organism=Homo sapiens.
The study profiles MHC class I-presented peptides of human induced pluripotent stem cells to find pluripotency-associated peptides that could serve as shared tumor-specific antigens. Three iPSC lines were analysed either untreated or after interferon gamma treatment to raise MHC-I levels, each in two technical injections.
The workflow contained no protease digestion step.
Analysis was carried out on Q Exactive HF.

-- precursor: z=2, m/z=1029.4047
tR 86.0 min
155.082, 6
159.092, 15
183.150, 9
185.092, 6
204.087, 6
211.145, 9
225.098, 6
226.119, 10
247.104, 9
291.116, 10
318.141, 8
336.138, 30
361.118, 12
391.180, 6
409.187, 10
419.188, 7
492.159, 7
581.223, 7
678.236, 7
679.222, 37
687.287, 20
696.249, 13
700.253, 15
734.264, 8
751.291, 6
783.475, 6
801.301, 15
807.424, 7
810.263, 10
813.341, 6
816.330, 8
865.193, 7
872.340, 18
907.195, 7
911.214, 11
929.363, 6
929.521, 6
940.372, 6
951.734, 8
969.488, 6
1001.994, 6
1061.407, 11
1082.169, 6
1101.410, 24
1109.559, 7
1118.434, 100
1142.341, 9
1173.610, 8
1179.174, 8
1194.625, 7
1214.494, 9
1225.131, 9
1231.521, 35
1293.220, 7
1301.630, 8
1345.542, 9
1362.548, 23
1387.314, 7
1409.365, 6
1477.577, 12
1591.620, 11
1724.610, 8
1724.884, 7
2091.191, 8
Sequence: FGMMNDMIGNMEHMTAGGN (99%)
Modifications: none | Elemental formula: C82H128N24O28S5 | Calculated monoisotopic mass: 2056.7933 Da | Explained intensity: 56% | Stretches of unproven order: F1-M3, N10-M11, H13-M14, G17-N19
Peak annotations: {"247.104": "y3", "318.141": "y4", "336.138": "b3", "361.118": "MND internal", "419.188": "y5", "492.159": "MMND internal", "581.223": "b5", "678.236": "b6-H2O", "679.222": "b6-NH3", "687.287": "y7", "696.249": "b6", "810.263": "b7-NH3", "816.330": "y8", "929.363": "y9-H2O", "940.372": "b8", "1061.407": "y10", "1101.410": "y11-NH3", "1118.434": "y11", "1214.494": "y12-NH3", "1231.521": "y12", "1345.542": "y13-NH3", "1362.548": "y13", "1477.577": "y14", "1591.620": "y15"}